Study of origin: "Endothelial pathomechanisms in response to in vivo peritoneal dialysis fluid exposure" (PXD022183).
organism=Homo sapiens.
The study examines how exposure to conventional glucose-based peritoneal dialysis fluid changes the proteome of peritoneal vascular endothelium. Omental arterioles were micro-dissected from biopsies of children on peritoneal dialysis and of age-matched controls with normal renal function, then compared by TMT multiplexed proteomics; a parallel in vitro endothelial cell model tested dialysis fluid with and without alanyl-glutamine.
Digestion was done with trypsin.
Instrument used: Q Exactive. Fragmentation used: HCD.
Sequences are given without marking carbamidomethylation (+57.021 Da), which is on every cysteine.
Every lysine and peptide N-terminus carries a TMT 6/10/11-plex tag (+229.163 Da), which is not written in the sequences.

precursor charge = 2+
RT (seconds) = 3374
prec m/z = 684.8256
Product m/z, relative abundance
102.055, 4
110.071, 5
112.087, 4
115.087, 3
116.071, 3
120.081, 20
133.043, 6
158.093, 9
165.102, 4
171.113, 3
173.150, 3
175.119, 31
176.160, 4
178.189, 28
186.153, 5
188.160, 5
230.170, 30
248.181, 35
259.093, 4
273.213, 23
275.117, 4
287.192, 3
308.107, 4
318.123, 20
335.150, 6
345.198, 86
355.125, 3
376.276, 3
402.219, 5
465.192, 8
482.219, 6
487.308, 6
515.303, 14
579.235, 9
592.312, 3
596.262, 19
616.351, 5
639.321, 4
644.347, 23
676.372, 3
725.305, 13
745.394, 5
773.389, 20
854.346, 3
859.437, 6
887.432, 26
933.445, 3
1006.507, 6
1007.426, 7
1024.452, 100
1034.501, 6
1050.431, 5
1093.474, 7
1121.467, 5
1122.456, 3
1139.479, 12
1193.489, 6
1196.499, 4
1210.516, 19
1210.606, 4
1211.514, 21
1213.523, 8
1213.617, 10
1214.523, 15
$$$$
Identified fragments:
immonium E	102.055
immonium R-17	112.087
immonium F	120.081
immonium C(cam)	133.043
y1-17	158.093
GL internal	171.113
y1	175.119
tag ion	230.170
EE internal	259.093
FC internal	308.107
y2-17	318.123
y2	335.150
b1	345.198
b2	402.219
y3-17	465.192
y3	482.219
a3	487.308
b3	515.303
y4-17	579.235
y4	596.262
a4	616.351
b4	644.347
y5	725.305
a5	745.394
b5	773.389
y6	854.346
a6	859.437
b6	887.432
a7	1006.507
y8-17	1007.426
y8	1024.452
b7	1034.501
Best candidate: N[Deamidated]GLEENFCR
Certainty: 0.99
Molecular formula: C54[13C]4H90N15[15N]O20S | Monoisotopic mass: 1367.6343 Da | Precursor mass error: +1.7 ppm | Order not shown by the fragments: none